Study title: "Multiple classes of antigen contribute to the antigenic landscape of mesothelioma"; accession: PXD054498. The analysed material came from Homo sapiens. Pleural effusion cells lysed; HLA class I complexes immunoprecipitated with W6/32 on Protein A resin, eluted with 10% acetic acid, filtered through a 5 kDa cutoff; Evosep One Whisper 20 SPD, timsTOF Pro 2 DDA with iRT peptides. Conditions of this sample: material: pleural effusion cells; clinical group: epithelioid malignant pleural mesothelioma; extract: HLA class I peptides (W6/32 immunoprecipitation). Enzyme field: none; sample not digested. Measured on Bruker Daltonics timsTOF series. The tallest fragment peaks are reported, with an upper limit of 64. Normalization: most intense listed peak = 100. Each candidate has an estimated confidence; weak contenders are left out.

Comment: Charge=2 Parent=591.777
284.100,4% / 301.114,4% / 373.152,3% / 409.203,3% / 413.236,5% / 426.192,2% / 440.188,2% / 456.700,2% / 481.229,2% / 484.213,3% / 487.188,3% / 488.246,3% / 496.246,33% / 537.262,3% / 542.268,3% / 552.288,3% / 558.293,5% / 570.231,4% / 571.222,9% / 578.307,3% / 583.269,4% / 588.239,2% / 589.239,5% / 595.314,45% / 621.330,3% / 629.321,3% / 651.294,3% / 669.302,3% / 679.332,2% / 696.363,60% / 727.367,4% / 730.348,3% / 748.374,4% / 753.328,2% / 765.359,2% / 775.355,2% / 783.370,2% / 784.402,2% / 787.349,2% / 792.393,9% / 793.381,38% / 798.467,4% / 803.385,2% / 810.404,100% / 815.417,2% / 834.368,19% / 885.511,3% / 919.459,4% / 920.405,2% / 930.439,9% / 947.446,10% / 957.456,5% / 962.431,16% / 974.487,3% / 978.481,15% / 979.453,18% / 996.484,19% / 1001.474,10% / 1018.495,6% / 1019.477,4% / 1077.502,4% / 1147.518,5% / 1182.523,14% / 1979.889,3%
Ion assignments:
- y4, 496.246
- y5 +V, 595.314
- y6 +T, 696.363
- y7 +N, 810.404
- y8 +W, 996.484
- b3 +DAW, 373.152
- b4 +N, 487.188
- b5 +T, 588.239
- b8 +VSR, 930.439
- b9 +A, 1001.474
- y6-NH3, 679.332
- y7-H2O, 792.393
- y7-NH3, 793.381
- y8-H2O, 978.481
- y8-NH3, 979.453
- b5-H2O, 570.231
- b6-H2O, 669.302
- prec-NH3 2+, 583.269
Leading candidate: DAWNTVSRAY - almost certain, 99%
PTMs: none
Intensity explained: 65%
Cleavages seen: 7 of 9
Taxon: Homo sapiens
Residues whose order the peaks leave open: D1-A2, S7-R8